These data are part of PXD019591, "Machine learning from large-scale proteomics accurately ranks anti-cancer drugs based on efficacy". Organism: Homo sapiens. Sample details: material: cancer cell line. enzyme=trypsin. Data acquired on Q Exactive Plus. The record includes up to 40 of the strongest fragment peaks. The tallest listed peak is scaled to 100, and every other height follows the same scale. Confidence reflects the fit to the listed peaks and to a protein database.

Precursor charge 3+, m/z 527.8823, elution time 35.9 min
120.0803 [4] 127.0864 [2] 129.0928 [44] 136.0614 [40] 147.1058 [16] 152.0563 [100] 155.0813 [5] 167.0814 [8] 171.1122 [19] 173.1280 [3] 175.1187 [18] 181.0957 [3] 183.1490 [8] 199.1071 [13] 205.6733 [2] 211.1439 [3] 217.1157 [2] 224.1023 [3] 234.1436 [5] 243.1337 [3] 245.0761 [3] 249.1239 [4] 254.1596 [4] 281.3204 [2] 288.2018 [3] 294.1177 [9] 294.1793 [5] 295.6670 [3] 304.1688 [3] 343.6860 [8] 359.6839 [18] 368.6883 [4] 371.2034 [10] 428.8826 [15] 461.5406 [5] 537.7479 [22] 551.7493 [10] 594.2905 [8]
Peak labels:
m/z 234.1436: y2
m/z 371.2034: y3
m/z 304.1688: y5++
m/z 368.6883: y6++
m/z 217.1157: y2-NH3
m/z 359.6839: y6-H2O++
m/z 181.0957: b2-H3PO4
m/z 294.1793: b3-H3PO4
Possible identities:
#1 T[+79.9663]PLTS[+79.9663]ADEHVHSK, 45%
#2 T[+79.9663]PLT[+79.9663]SADEHVHSK, 30%
#3 TPLT[+79.9663]S[+79.9663]ADEHVHSK, 15%
Too few site-determining ions to place the modification firmly.
Protein: Centrosomal protein of 170 kDa (CEP170, Q5SW79)
Organism: Homo sapiens